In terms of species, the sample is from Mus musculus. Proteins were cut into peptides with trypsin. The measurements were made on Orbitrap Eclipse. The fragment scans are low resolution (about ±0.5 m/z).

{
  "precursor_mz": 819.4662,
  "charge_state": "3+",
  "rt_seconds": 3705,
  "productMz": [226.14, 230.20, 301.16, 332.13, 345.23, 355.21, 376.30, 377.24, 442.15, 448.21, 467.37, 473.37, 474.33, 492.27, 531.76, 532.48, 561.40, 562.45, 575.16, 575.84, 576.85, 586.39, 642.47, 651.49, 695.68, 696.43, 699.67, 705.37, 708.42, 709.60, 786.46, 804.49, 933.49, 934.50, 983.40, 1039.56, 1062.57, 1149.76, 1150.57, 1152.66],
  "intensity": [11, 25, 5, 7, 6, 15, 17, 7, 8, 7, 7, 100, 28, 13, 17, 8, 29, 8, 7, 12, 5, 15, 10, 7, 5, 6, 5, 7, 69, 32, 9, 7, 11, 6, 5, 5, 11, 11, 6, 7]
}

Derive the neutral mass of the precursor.
2455.377 Da, the result of (m/z minus 1.00728) times 3.

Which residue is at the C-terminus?
K = lysine.

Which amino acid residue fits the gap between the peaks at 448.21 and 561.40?
Peak-to-peak difference 113.19; matches leucine or isoleucine (L/I), residue mass 113.08.

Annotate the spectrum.
y1 = 376.30, y2 = 473.37, y3 = 586.39, b1 = 301.16, b2 = 448.21, b3 = 561.40, b4 = 708.42, b6 = 933.49, b7 = 1062.57, b7(2+) = 531.76, b8 = 1149.76, y5 or b12(2+) = 786.46, y2+i = 474.33, b3+i = 562.45, b4+i = 709.60, b6+i = 934.50, b8+i = 1150.57

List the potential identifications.
(+229.16)-AFIFPQESSTAYVSLIPK(+229.16)
Conf.: 0.99

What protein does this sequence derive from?
Mucosal pentraxin (Mptx1, Q8R1M8), residues 27 to 44; number of other genes with the same peptide: 1.

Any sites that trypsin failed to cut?
No, none.